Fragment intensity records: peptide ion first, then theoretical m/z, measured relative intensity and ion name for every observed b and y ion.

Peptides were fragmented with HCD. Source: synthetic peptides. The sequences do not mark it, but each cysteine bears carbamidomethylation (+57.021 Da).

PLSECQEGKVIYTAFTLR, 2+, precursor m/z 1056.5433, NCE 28
[175.119, 19%] <y1>
[211.144, 4%] <b2>
[288.203, 4%] <y2>
[298.176, 8%] <b3>
[389.251, 13%] <y3>
[427.219, 18%] <b4>
[536.319, 14%] <y4>
[587.249, 8%] <b5>
[607.356, 14%] <y5>
[708.404, 26%] <y6>
[715.308, 17%] <b6>
[843.438, 40%] <y14++>
[844.351, 28%] <b7>
[871.467, 56%] <y7>
[901.372, 3%] <b8>
[907.959, 13%] <y15++>
[951.475, 100%] <y16++>
[984.551, 51%] <y8>
[1008.017, 23%] <y17++>
[1029.467, 37%] <b9>
[1083.620, 60%] <y9>
[1128.535, 32%] <b10>
[1211.715, 12%] <y10>
[1241.620, 31%] <b11>
[1268.736, 53%] <y11>
[1397.779, 25%] <y12>
[1404.683, 11%] <b12>
[1525.837, 12%] <y13>
[1685.868, 3%] <y14>

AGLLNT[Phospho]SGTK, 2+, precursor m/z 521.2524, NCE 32
[129.066, 13%] <b2>
[147.113, 25%] <y1>
[242.150, 77%] <b3>
[248.160, 6%] <y2>
[305.182, 21%] <y3>
[355.234, 6%] <b4>
[392.214, 40%] <y4>
[400.681, 22%] <y7++>
[457.223, 15%] <y8++>
[687.271, 72%] <y6>
[800.355, 100%] <y7>
[913.439, 15%] <y8>
[970.461, 12%] <y9>

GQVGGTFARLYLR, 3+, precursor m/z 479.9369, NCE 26
[175.119, 1%] <y1>
[186.087, 29%] <b2>
[285.156, 4%] <b3>
[469.782, 2%] <y7++>
[520.306, 2%] <y8++>
[548.817, 8%] <y9++>
[577.327, 95%] <y10++>
[626.862, 100%] <y11++>

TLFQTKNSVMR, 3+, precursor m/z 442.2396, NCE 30
[175.119, 11%] <y1>
[215.139, 37%] <b2>
[306.159, 5%] <y2>
[367.703, 3%] <y6++>
[418.226, 20%] <y7++>
[482.256, 20%] <y8++>
[492.260, 4%] <y4>
[555.790, 87%] <y9++>
[606.303, 3%] <y5>
[612.332, 11%] <y10++>
[734.398, 30%] <y6>
[835.445, 100%] <y7>
[963.504, 10%] <y8>

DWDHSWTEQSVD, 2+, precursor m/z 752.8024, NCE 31
[134.045, 13%] <y1>
[233.113, 84%] <y2>
[320.145, 16%] <y3>
[529.204, 27%] <b8++>
[554.199, 63%] <b4>
[593.233, 27%] <b9++>
[636.749, 55%] <b10++>
[641.231, 84%] <b5>
[827.311, 64%] <b6>
[928.358, 84%] <b7>
[1057.401, 100%] <b8>
[1185.460, 55%] <b9>
[1272.492, 45%] <b10>